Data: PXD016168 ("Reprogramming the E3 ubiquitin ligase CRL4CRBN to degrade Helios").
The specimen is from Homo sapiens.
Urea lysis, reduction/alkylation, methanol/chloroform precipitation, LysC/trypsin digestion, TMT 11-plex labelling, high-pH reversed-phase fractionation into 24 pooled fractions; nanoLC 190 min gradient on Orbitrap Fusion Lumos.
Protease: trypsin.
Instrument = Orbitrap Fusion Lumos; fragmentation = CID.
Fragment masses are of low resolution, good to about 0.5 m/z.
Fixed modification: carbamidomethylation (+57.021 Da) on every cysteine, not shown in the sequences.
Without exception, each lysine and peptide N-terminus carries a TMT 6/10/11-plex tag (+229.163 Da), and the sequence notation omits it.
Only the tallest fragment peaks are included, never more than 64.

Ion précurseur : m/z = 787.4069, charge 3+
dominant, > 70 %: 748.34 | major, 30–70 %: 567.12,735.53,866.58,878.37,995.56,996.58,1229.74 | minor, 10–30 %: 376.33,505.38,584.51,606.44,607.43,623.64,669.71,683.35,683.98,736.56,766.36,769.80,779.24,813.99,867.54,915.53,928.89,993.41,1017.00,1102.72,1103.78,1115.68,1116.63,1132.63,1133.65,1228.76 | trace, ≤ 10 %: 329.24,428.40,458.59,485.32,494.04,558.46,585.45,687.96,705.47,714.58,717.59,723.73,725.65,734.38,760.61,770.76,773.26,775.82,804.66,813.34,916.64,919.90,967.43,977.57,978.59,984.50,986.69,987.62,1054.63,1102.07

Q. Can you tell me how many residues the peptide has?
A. Peptide length = 17 residues.

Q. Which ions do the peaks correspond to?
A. y1 +K (376.33), y2 +E (505.38), y3 +T (606.44), y4 +E (735.53), y5 +M (866.58), y6 +E (995.56), y7 +H (1132.63), y7 2+ (567.12), y8 2+ +L (623.64), y9 2+ +E (687.96), y10 2+ +A (723.73), b1 +V (329.24), b2 +V (428.40), b4 +GV (584.51), b7 +SDE (915.53), b8 +A (986.69), b8 2+ (494.04), b9 +E (1115.68), b10 +L (1228.76), b11 2+ +H (683.35), b12 2+ +E (748.34), b13 2+ +M (813.34), b14 2+ +E (878.37), b16 2+ +TE (993.41), y6-H2O (977.57), y10-H2O 2+ (714.58), b13-H2O 2+ (804.66), b4 13C (585.45), y3 13C (607.43), y4 13C (736.56), y5 13C (867.54), b7 13C (916.64), b8 13C (987.62), y7 13C (1133.65)

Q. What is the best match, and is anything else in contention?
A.
  VVGVSDEAELHEMETEK	99%

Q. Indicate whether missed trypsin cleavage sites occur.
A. Zero.